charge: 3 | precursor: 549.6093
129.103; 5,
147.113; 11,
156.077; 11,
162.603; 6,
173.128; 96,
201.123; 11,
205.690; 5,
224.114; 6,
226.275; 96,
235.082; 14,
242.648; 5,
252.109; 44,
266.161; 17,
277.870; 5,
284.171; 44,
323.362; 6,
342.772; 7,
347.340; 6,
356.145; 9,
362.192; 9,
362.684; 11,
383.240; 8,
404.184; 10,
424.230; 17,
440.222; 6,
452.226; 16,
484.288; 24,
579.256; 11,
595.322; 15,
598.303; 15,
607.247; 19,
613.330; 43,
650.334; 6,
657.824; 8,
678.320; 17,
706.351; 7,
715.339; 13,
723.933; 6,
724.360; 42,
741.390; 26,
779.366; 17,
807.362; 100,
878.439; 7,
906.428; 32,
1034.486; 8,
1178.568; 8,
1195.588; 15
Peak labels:
y(1)-H2O	129.103
y(1)	147.113
a(2)	173.128
b(2)	201.123
int NH-CO	224.114
y(4) 2+	242.648
int NH	252.109
y(2)-H2O	266.161
y(2)	284.171
int PEE	356.145
y(6)-H2O 2+	362.192
y(6)-NH3 2+	362.684
y(3)	383.240
b(7) 2+	404.184
a(4)	424.230
b(4)	452.226
y(4)	484.288
y(5)-H2O	595.322
y(10) 2+	598.303
y(5)	613.330
y(11)-H2O 2+	657.824
b(6)	678.320
y(12)-NH3 2+	715.339
y(6)-NH3	724.360
y(6)	741.390
a(7)	779.366
b(7)	807.362
a(8)	878.439
b(8)	906.428
b(9)	1034.486
y(10)-NH3	1178.568
y(10)	1195.588
Peptide: SINHPEEVQETVHK
Confidence in the match: 99%
Mods: none | Precursor mass error: +0.0 ppm | Matched intensity: 77% | Cleavages seen: 10 of 13 | Protein: Elongation factor 3 (CHLRE_04g222700v5, A8ISZ1) | Protein positions: 228-241 | Organism: Chlamydomonas reinhardtii | Order not shown by the fragments: S1-I2, N3-H4, P5-E6

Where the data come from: The study covers Synechocystis sp. PCC 6803 and Chlamydomonas reinhardtii. Sample conditions: extract: co-immunoprecipitation eluate, in-gel trypsin digest. Digest: trypsin. The data were collected using HCD fragmentation.